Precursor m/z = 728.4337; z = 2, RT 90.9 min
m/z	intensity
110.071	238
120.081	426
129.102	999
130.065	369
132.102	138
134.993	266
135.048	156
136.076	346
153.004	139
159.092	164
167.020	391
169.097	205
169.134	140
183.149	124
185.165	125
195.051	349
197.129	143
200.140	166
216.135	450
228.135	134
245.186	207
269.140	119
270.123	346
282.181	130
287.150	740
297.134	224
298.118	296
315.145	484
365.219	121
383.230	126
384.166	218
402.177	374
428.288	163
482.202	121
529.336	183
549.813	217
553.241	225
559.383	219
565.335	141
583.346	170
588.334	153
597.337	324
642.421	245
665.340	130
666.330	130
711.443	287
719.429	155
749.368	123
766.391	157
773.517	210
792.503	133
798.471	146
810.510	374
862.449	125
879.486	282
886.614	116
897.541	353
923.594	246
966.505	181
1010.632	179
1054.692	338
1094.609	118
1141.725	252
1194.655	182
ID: QWSPALTISKVLL
Probability: 99%
Elemental formula: C69H114N16O18
Calculated mass: 1454.8497 Da
Precursor mass error: +2.2 ppm
Bond coverage: 6 of 12
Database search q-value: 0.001
Order not fixed by the main ion series: Q1-W2, P4-L6, T7-I8, S9-V11
Identified fragments: 287.150 (a2); 315.145 (b2); 402.177 (b3); 1054.692 (y10); 597.337 (b11-18(2+)); 298.118 (b2-17); 879.486 (b8-18); 1141.725 (y11); 553.241 (b5-17); 297.134 (b2-18); 559.383 (y5); 384.166 (b3-18); 773.517 (y7); 245.186 (y2); 1194.655 (b11-17); 966.505 (b9-18); 583.346 (internal PALTIS); 159.092 (imm(W)); 428.288 (internal ISKV); 766.391 (b7-18); 719.429 (prec-18(2+)); 132.102 (y1); 665.340 (b6-18); 666.330 (b6-17); 282.181 (internal PAL); 383.230 (internal PALT); 482.202 (b4-17); 1094.609 (b10-18)

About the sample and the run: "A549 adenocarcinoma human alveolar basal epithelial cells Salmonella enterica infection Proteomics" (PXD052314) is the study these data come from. The study's record names Escherichia coli and Homo sapiens. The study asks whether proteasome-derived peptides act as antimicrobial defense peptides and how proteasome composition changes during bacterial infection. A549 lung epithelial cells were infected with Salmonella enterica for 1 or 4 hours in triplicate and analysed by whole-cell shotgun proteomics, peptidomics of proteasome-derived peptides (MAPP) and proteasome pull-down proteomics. Sample details: strain: A549; material: cells. No protease digestion was performed before the peptides were measured. Which instrument and fragmentation? Orbitrap Exploris 480 and HCD.